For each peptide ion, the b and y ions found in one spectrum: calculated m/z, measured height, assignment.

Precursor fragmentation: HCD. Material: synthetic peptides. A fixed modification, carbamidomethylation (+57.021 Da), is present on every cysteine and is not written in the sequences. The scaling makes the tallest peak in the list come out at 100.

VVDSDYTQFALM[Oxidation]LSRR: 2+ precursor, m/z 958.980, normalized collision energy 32
175.119 | 67 "y1"
199.144 | 29 "b2"
314.171 | 19 "b3"
331.220 | 4 "y2"
418.252 | 8 "y3"
516.230 | 17 "b5"
531.336 | 6 "y4"
569.313 | 4 "y9++"
619.837 | 6 "y10++"
679.293 | 8 "b6"
701.369 | 96 "y11++"
758.882 | 2 "y12++"
780.341 | 8 "b7"
802.398 | 100 "y13++"
859.912 | 10 "y14++"
908.400 | 8 "b8"
909.446 | 8 "y15++"
1009.561 | 2 "y8"
1055.468 | 6 "b9"
1126.505 | 6 "b10"
1238.667 | 4 "y10"
1499.709 | 4 "b13"
1742.842 | 4 "b15"

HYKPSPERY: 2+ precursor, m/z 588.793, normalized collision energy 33
301.130 | 72 "b2"
338.182 | 3 "y2"
429.224 | 6 "b3"
438.732 | 5 "y7++"
498.257 | 4 "b8++"
520.264 | 2 "y8++"
564.278 | 4 "y4"
651.310 | 3 "y5"
748.362 | 100 "y6"
876.457 | 73 "y7"
1039.521 | 23 "y8"

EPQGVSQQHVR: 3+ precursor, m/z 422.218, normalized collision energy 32
175.119 | 52 "y1"
206.127 | 5 "y3++"
227.103 | 2 "b2"
274.187 | 42 "y2"
334.185 | 9 "y5++"
355.161 | 8 "b3"
377.701 | 100 "y6++"
411.246 | 63 "y3"
427.236 | 10 "y7++"
455.746 | 27 "y8++"
539.305 | 78 "y4"
667.363 | 24 "y5"
754.395 | 84 "y6"
853.464 | 3 "y7"
910.485 | 5 "y8"

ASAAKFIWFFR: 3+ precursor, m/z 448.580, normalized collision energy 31
159.076 | 41 "b2"
175.119 | 42 "y1"
230.114 | 5 "b3"
301.151 | 6 "b4"
322.187 | 35 "y2"
429.246 | 8 "b5"
469.256 | 78 "y3"
522.295 | 29 "y7++"
557.813 | 18 "y8++"
576.314 | 18 "b6"
593.332 | 22 "y9++"
636.848 | 34 "y10++"
655.335 | 99 "y4"
689.398 | 15 "b7"
768.419 | 63 "y5"
915.488 | 100 "y6"
1043.583 | 11 "y7"
1114.620 | 7 "y8"

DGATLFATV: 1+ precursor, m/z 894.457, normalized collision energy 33
173.056 | 20 "b2"
219.134 | 41 "y2"
244.093 | 64 "b3"
290.171 | 5 "y3"
345.140 | 100 "b4"
437.239 | 2 "y4"
458.225 | 41 "b5"
605.293 | 16 "b6"
676.330 | 7 "b7"

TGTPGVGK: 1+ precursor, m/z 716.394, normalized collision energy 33
147.113 | 1 "y1"
159.076 | 2 "b2"
204.134 | 13 "y2"
260.124 | 4 "b3"
303.203 | 10 "y3"
357.177 | 5 "b4"
360.224 | 9 "y4"
414.198 | 5 "b5"
457.277 | 100 "y5"
513.267 | 7 "b6"
558.325 | 6 "y6"
570.288 | 2 "b7"
615.346 | 2 "y7"

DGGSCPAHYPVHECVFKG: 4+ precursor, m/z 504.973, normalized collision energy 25
173.056 | 26 "b2"
204.134 | 3 "y2"
230.077 | 7 "b3"
351.203 | 2 "y3"
438.705 | 3 "y7++"
458.220 | 5 "y11+++"
514.250 | 71 "y13+++"
536.766 | 6 "y9++"
556.229 | 2 "b15+++"
567.594 | 48 "y14+++"
596.605 | 49 "y15+++"
615.612 | 100 "y16+++"
618.298 | 8 "y10++"
634.619 | 37 "y17+++"
686.827 | 4 "y11++"
739.344 | 4 "y6"
770.872 | 21 "y13++"

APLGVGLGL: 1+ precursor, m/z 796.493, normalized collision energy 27
169.097 | 4 "b2"
189.123 | 2 "y2"
282.181 | 5 "b3"
302.207 | 4 "y3"
339.203 | 15 "b4"
359.229 | 6 "y4"
438.271 | 83 "b5"
458.297 | 14 "y5"
495.293 | 36 "b6"
515.319 | 27 "y6"
608.377 | 100 "b7"
628.403 | 11 "y7"
665.398 | 32 "b8"
725.456 | 19 "y8"

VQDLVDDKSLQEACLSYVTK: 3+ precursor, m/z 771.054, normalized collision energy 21
147.113 | 3 "y1"
228.134 | 37 "b2"
248.160 | 6 "y2"
343.161 | 15 "b3"
347.229 | 3 "y3"
435.723 | 3 "y7++"
456.245 | 11 "b4"
471.242 | 2 "y8++"
510.292 | 4 "y4"
535.763 | 2 "y9++"
555.314 | 8 "b5"
557.293 | 2 "b10++"
597.324 | 8 "y5"
599.792 | 5 "y10++"
621.322 | 8 "b11++"
656.334 | 1 "y11++"
670.341 | 2 "b6"
685.844 | 9 "b12++"
710.408 | 5 "y6"
721.362 | 9 "b13++"
763.898 | 2 "y13++"
801.377 | 3 "b14++"
821.411 | 6 "y14++"
857.919 | 1 "b15++"
870.439 | 16 "y7"
878.925 | 30 "y15++"
901.435 | 6 "b16++"
928.459 | 31 "y16++"
941.476 | 10 "y8"
982.967 | 1 "b17++"
985.001 | 17 "y17++"
1000.495 | 2 "b9"
1032.501 | 2 "b18++"
1042.514 | 100 "y18++"
1070.519 | 11 "y9"
1106.544 | 3 "y19++"
1113.579 | 4 "b10"
1198.577 | 4 "y10"
1398.693 | 1 "y12"

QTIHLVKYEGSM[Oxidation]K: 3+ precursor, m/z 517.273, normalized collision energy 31
147.113 | 31 "y1"
230.114 | 13 "b2"
284.126 | 9 "y5++"
294.148 | 4 "y2"
365.657 | 24 "y6++"
381.180 | 2 "y3"
410.756 | 2 "b7++"
429.705 | 44 "y7++"
438.202 | 67 "y4"
479.239 | 36 "y8++"
480.257 | 13 "b4"
535.781 | 36 "y9++"
567.244 | 62 "y5"
593.341 | 13 "b5"
604.311 | 64 "y10++"
660.853 | 42 "y11++"
692.409 | 18 "b6"
702.353 | 11 "b12++"
711.376 | 29 "y12++"
730.308 | 100 "y6"
858.403 | 40 "y7"
957.471 | 20 "y8"
1070.555 | 11 "y9"

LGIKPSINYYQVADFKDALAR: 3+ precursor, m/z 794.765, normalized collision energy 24
171.113 | 2 "b2"
175.119 | 2 "y1"
284.197 | 6 "b3"
337.203 | 2 "y6++"
410.737 | 10 "y7++"
412.255 | 3 "b8++"
412.292 | 9 "b4"
430.277 | 9 "y4"
468.251 | 2 "y8++"
493.787 | 3 "b9++"
503.769 | 5 "y9++"
545.304 | 6 "y5"
553.304 | 5 "y10++"
575.319 | 4 "b10++"
617.333 | 4 "y11++"
639.348 | 11 "b11++"
673.399 | 3 "y6"
688.882 | 4 "b12++"
698.865 | 4 "y12++"
709.461 | 3 "b7"
724.401 | 2 "b13++"
781.914 | 4 "b14++"
820.468 | 6 "y7"
823.504 | 9 "b8"
837.418 | 2 "y14++"
935.495 | 12 "y8"
937.476 | 4 "y16++"
977.009 | 9 "b17++"
986.002 | 100 "y17++"
1006.532 | 20 "y9"
1050.050 | 5 "y18++"
1104.589 | 1 "b20++"
1105.600 | 10 "y10"
1106.592 | 4 "y19++"
1149.630 | 5 "b10"
1233.659 | 5 "y11"
1277.689 | 4 "b11"
1396.722 | 2 "y12"
1562.821 | 3 "b14"

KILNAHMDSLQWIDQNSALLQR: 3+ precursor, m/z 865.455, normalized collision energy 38
175.119 | 100 "y1"
242.186 | 6 "b2"
303.178 | 22 "y2"
339.208 | 11 "b6++"
416.262 | 23 "y3"
462.242 | 14 "b8++"
505.758 | 10 "b9++"
529.346 | 11 "y4"
562.300 | 9 "b10++"
600.383 | 24 "y5"
626.329 | 12 "b11++"
677.409 | 10 "b6"
687.415 | 22 "y6"
719.369 | 8 "b12++"
801.458 | 30 "y7"
923.477 | 7 "b8"
929.516 | 39 "y8"
1010.509 | 7 "b9"
1044.543 | 45 "y9"
1063.526 | 7 "y18++"
1123.593 | 15 "b10"
1157.627 | 25 "y10"
1251.651 | 10 "b11"

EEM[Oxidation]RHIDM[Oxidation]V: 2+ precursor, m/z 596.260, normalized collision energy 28
118.086 | 2 "y1"
259.092 | 9 "b2"
265.122 | 46 "y2"
350.148 | 6 "b5++"
380.149 | 45 "y3"
406.690 | 7 "b6++"
464.203 | 76 "b7++"
467.218 | 22 "y7++"
493.233 | 9 "y4"
531.739 | 11 "y8++"
537.721 | 100 "b8++"
562.229 | 12 "b4"
630.292 | 9 "y5"
699.288 | 34 "b5"
786.393 | 10 "y6"
812.372 | 57 "b6"
927.399 | 39 "b7"
933.428 | 9 "y7"